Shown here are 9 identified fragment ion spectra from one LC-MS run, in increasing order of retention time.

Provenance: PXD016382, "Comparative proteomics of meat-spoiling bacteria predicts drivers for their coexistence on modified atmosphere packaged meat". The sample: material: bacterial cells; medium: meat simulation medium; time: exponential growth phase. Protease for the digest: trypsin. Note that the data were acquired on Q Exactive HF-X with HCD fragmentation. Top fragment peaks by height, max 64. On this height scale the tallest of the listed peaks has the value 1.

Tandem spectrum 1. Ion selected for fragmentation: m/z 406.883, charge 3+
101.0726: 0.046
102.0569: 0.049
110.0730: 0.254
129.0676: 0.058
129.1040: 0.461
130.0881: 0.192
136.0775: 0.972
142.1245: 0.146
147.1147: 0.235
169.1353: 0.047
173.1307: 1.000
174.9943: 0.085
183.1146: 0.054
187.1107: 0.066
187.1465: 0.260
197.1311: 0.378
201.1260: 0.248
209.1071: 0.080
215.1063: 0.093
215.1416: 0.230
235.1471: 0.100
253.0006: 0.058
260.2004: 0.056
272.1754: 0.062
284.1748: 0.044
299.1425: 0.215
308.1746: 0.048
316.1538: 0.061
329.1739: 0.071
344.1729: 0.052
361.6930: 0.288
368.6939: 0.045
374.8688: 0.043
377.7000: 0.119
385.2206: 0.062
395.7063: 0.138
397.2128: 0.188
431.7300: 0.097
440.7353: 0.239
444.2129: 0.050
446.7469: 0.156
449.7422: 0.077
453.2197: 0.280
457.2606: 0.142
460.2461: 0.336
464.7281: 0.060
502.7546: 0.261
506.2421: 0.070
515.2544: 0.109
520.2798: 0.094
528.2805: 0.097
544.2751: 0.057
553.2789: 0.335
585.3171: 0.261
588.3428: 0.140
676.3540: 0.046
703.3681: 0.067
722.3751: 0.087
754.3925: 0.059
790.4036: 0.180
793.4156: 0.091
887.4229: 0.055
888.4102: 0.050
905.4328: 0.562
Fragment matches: 147.11 (y1 +K), 460.25 (y4 +PSE), 588.34 (y5 +K), 703.37 (y6 +D), 790.40 (y7 +S), 395.71 (y7^2), 905.43 (y8 +D), 453.22 (y8^2), 502.75 (y9^2 +V), 553.28 (y10^2 +T), 215.14 (b2 +IT), 129.10 (y1-H2O), 130.09 (y1-NH3), 887.42 (y8-H2O), 888.41 (y8-NH3), 444.21 (y8-H2O^2), 544.28 (y10-H2O^2), 197.13 (b2-H2O), 187.15 (a2), 316.15 (int. TVD), 102.06 (immonium E)
Best candidate: ITVDSDKPSEK (prob. 0.99)
Bonds covered: 8 of 10
Another precursor seems to contribute: YYVAHQANPR (3+, m/z 406.88): 272.18 (y2), 457.26 (y4), 585.32 (y5), 722.38 (y6), 793.42 (y7)

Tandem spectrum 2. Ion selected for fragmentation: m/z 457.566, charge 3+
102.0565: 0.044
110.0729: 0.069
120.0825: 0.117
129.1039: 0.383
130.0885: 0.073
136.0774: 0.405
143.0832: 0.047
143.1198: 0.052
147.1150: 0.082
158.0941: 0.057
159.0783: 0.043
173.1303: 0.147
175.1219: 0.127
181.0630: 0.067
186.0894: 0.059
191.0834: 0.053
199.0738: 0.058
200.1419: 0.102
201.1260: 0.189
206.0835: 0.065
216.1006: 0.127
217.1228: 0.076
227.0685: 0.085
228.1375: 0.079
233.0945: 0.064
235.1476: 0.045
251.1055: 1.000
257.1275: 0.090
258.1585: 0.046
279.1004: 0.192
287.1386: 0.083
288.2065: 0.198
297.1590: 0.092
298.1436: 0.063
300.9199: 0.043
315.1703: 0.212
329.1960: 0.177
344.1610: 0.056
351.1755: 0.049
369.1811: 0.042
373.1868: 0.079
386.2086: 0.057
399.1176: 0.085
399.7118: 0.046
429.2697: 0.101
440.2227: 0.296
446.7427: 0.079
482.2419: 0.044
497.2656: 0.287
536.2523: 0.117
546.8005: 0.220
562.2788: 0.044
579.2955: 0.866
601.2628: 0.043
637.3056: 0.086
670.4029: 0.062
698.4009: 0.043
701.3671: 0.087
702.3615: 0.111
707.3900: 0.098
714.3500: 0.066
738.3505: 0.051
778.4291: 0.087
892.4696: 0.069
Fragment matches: 175.12 (y1 +R), 482.24 (y4 +SGY), 579.30 (y5 +P), 707.39 (y6 +K), 778.43 (y7 +A), 892.47 (y8 +N), 446.74 (y8^2), 497.27 (y9^2 +T), 546.80 (y10^2 +V), 279.10 (b2 +DY), 158.09 (y1-NH3), 251.11 (a2), 173.13 (int. VT-CO), 186.09 (int. NA), 200.14 (int. AK), 201.13 (int. VT), 216.10 (int. TN), 287.14 (int. TNA), 297.16 (int. VTN-H2O), 315.17 (int. VTN), 386.21 (int. VTNA), 136.08 (immonium Y)
Best candidate: DYVTNAKPSGYR (prob. 0.99)
Bonds covered: 8 of 11

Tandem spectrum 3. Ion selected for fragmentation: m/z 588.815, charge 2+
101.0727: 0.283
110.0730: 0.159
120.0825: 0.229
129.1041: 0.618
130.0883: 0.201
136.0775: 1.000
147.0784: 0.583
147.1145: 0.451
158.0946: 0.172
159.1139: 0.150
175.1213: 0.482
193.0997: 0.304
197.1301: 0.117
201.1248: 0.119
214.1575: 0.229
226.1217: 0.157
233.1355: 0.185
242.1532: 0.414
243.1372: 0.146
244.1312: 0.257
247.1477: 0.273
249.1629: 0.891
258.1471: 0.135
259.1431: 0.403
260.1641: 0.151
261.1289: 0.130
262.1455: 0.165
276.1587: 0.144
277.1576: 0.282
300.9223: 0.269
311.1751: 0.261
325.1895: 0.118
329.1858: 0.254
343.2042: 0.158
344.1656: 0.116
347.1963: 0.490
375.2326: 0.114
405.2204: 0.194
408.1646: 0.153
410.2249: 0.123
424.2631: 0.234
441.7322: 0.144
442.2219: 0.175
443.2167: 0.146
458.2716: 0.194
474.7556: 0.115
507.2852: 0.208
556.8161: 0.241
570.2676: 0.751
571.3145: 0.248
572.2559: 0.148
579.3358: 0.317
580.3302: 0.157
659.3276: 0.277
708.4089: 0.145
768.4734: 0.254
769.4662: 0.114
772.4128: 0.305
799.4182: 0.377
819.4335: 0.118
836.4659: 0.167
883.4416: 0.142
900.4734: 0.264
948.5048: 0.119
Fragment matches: 147.11 (y1 +K), 262.15 (y2 +D), 375.23 (y3 +I), 659.33 (y5 +HM[Oxidation]), 772.41 (y6 +L), 900.47 (y7 +Q), 507.29 (y8^2 +L), 277.16 (b2 +YL), 405.22 (b3 +Q), 129.10 (y1-H2O), 130.09 (y1-NH3), 244.13 (y2-H2O), 708.41 (y6-CH4SO), 883.44 (y7-NH3), 441.73 (y7-H2O^2), 442.22 (y7-NH3^2), 259.14 (b2-H2O), 249.16 (a2), 556.82 (precursor-CH4SO^2), 101.07 (immonium Q), 110.07 (immonium H), 136.08 (immonium Y)
Best candidate: YLQLHM[Oxidation]IDK (prob. 0.99)
Bonds covered: 7 of 8

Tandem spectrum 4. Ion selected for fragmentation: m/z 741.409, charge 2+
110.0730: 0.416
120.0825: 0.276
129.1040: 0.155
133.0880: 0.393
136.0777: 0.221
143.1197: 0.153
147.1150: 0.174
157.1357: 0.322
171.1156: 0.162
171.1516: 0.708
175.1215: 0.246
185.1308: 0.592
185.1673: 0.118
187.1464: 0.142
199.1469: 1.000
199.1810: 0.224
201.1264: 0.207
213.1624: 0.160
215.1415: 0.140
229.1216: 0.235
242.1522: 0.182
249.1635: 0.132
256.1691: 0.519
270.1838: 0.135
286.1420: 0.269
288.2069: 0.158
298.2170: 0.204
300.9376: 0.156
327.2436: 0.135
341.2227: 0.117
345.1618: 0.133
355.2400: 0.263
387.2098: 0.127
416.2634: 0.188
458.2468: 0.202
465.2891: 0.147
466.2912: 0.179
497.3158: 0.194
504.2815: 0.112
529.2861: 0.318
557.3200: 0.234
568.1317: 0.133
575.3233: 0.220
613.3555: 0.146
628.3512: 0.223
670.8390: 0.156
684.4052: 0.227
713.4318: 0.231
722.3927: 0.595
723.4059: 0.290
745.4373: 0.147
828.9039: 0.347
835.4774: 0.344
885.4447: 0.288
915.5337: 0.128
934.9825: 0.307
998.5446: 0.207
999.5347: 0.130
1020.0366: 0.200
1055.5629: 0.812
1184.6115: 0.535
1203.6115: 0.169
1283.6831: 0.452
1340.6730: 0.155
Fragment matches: 175.12 (y1 +R), 288.21 (y2 +I), 504.28 (y4 +SE), 575.32 (y5 +A), 722.39 (y6 +F), 835.48 (y7 +I), 998.54 (y8 +Y), 1055.56 (y9 +G), 1184.61 (y10 +E), 1283.68 (y11 +V), 199.15 (b2 +VV), 298.22 (b3 +V), 171.15 (a2), 286.14 (int. VEG), 120.08 (immonium F), 136.08 (immonium Y)
Best candidate: VVVEGYIFASEIR (prob. 0.90)
Bonds covered: 10 of 12

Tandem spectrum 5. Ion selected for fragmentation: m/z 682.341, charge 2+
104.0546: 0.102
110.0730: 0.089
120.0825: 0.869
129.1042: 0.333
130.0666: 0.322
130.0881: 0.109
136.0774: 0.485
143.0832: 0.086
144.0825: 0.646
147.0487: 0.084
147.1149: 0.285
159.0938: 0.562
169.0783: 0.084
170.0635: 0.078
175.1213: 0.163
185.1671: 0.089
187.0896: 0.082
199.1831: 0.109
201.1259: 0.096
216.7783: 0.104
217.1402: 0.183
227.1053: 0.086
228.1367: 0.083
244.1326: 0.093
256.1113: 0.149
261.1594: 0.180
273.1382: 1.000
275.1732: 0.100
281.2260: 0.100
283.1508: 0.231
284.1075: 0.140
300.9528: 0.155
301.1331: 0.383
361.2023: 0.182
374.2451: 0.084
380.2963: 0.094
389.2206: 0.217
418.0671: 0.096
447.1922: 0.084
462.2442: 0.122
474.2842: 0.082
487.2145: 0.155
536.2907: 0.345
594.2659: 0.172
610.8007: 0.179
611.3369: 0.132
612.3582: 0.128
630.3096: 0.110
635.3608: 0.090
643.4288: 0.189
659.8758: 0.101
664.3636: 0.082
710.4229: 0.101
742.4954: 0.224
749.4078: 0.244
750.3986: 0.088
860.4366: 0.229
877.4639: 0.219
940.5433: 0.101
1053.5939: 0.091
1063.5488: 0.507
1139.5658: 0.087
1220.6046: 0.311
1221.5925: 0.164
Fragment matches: 147.11 (y1 +K), 275.17 (y2 +Q), 389.22 (y3 +N), 536.29 (y4 +F), 635.36 (y5 +V), 749.41 (y6 +N), 877.46 (y7 +Q), 1063.55 (y8 +W), 301.13 (b2 +NW), 487.21 (b3 +W), 129.10 (y1-H2O), 130.09 (y1-NH3), 860.44 (y7-NH3), 284.11 (b2-NH3), 273.14 (a2), 120.08 (immonium F), 159.09 (immonium W)
Best candidate: NWWQNVFNQK (prob. 0.99)
Bonds covered: 8 of 9

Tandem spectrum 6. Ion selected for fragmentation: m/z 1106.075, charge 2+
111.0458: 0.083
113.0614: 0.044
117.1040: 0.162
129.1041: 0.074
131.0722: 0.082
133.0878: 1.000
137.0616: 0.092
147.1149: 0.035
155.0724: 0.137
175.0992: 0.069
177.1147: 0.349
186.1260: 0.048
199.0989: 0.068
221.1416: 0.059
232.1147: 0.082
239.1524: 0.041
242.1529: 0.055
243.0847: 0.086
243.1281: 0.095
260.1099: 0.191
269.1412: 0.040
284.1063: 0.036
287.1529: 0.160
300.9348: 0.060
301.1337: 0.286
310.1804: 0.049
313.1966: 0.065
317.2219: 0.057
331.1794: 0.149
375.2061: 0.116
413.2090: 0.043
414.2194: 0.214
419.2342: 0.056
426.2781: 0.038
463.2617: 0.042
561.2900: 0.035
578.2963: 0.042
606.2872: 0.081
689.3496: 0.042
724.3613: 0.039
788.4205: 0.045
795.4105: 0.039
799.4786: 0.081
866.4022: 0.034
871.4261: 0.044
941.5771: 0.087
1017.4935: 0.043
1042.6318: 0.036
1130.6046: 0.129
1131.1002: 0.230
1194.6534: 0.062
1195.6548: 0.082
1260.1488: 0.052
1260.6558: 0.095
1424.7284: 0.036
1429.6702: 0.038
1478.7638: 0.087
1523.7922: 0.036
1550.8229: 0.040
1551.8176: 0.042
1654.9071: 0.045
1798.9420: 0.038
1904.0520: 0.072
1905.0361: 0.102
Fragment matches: 147.11 (y1 +K), 310.18 (y2 +Y), 724.36 (y6), 871.43 (y7 +F), 1194.65 (y10 +PII), 301.13 (b2 +YH), 414.22 (b3 +I), 561.29 (b4 +F), 689.35 (b5 +Q), 788.42 (b6 +V), 1017.49 (b8 +ND), 129.10 (y1-H2O), 1195.65 (y10 13C)
Best candidate: YHIFQVNDPIIFGEEVYK (prob. 0.90)
Bonds covered: 10 of 17

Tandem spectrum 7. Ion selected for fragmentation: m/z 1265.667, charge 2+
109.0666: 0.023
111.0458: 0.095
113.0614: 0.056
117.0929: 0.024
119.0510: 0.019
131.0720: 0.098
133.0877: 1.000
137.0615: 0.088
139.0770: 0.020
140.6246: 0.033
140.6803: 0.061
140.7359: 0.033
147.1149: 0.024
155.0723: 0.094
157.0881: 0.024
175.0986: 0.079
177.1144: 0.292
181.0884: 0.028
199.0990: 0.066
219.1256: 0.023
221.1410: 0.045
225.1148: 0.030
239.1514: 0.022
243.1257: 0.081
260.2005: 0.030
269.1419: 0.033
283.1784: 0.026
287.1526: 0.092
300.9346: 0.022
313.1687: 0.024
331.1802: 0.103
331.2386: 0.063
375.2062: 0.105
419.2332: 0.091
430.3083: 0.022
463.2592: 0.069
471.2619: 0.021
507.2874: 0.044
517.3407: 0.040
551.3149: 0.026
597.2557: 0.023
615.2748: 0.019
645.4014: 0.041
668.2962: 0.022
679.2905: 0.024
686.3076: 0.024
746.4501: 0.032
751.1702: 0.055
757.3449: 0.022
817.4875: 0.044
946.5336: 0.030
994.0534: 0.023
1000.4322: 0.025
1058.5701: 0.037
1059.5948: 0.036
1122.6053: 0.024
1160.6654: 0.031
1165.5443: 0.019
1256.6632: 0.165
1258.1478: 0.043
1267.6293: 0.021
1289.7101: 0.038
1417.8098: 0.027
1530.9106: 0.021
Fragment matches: 147.11 (y1 +K), 260.20 (y2 +L), 331.24 (y3 +A), 430.31 (y4 +V), 517.34 (y5 +S), 645.40 (y7 +GA), 746.45 (y8 +T), 817.49 (y9 +A), 946.53 (y10 +E), 1160.67 (y12 +TL), 1289.71 (y13 +E), 1417.81 (y14 +K), 994.05 (y20^2), 1058.57 (y21^2 +E), 615.27 (b6), 686.31 (b7 +A), 757.34 (b8 +A), 1000.43 (b10 +NE), 597.26 (b6-H2O), 668.30 (b7-H2O), 1256.66 (precursor-H2O^2)
Best candidate: EGLDEAAANELKETLEATGASVALK (prob. 0.99)
Bonds covered: 18 of 24

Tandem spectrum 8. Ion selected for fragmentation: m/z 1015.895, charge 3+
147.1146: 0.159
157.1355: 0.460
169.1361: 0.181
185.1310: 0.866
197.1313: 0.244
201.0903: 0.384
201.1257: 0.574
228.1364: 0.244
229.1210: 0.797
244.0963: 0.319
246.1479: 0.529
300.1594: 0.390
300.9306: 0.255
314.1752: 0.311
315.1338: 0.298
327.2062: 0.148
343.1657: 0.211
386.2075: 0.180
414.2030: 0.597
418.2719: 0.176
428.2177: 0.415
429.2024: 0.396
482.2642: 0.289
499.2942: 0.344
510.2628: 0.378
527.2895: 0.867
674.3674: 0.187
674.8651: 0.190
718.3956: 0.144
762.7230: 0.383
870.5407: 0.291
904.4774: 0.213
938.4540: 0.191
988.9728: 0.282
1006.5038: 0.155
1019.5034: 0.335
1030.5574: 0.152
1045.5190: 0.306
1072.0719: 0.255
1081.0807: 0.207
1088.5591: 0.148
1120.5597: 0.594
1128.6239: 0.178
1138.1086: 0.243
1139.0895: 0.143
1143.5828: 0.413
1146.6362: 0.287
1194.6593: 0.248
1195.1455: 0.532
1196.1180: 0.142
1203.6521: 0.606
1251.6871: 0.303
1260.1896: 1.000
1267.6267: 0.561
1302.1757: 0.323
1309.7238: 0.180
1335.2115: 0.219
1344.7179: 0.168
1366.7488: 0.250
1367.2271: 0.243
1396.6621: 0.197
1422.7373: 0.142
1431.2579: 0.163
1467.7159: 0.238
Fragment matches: 246.15 (y2 +NL), 870.54 (y8), 1146.64 (y21^2), 1203.65 (y22^2 +N), 1260.19 (y23^2 +L), 1309.72 (y24^2 +V), 1366.75 (y25^2 +N), 1431.26 (y26^2 +E), 185.13 (b2 +IA), 314.18 (b3 +E), 428.22 (b4 +N), 527.29 (b5 +V), 1088.56 (b20^2), 228.14 (y2-H2O), 229.12 (y2-NH3), 1138.11 (y21-NH3^2), 1195.15 (y22-NH3^2), 1251.69 (y23-NH3^2), 510.26 (b5-NH3), 1335.21 (b25-H2O^2), 157.14 (a2), 499.29 (a5), 201.09 (int. AE), 201.13 (int. IS), 244.10 (int. EN), 315.13 (int. AEN), 327.21 (int. NVL), 343.17 (int. ENV), 414.20 (int. AENV)
Best candidate: IAENVLNTDVLDTGLRQDHAPISLTINL (prob. 0.90)
Bonds covered: 8 of 27

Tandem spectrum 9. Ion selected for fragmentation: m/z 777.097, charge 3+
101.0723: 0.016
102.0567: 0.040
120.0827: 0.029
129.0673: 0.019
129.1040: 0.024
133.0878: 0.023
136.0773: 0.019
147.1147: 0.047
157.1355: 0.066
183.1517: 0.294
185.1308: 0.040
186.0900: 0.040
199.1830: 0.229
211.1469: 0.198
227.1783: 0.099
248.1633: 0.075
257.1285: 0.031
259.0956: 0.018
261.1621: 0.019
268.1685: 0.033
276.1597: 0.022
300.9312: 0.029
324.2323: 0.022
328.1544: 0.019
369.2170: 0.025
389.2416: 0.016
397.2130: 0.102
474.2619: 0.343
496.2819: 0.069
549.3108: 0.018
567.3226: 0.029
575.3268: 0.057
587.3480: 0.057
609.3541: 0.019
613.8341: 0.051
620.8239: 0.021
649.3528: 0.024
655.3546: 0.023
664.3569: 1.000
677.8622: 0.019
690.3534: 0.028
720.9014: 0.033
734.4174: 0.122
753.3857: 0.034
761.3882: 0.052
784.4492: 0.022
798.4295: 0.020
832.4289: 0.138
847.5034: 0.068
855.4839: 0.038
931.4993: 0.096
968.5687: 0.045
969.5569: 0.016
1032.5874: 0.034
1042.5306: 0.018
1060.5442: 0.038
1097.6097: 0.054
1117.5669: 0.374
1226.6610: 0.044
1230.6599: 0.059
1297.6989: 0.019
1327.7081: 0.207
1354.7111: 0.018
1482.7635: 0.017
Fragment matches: 147.11 (y1 +K), 248.16 (y2 +T), 474.26 (y4 +PE), 587.35 (y5 +I), 734.42 (y6 +F), 847.50 (y7 +L), 1032.59 (y9 +GQ), 185.13 (b2 +AI), 784.45 (b7), 855.48 (b8 +A), 968.57 (b9 +L), 1097.61 (b10 +E), 549.31 (b10^2), 1226.66 (b11 +E), 613.83 (b11^2), 1297.70 (b12 +A), 649.35 (b12^2), 1354.71 (b13 +G), 677.86 (b13^2), 1482.76 (b14 +Q), 798.43 (b15^2 +L), 129.10 (y1-H2O), 268.17 (b3-H2O), 369.22 (b4-H2O), 157.14 (a2), 257.13 (int. AGQ), 328.15 (int. PET), 101.07 (immonium Q), 102.06 (immonium E), 120.08 (immonium F)
Best candidate: AITTLHFALEEAGQLFIPETK (prob. 0.99)
Bonds covered: 14 of 20
Another precursor seems to contribute: IIPIGEVAADWLEK (2+, m/z 777.44): 227.18 (b2), 276.16 (y2), 324.23 (b3), 389.24 (y3), 575.33 (y4), 690.35 (y5), 761.39 (y6), 832.43 (y7), 931.50 (y8), 1060.54 (y9), 1117.57 (y10), 1230.66 (y11), 1327.71 (y12)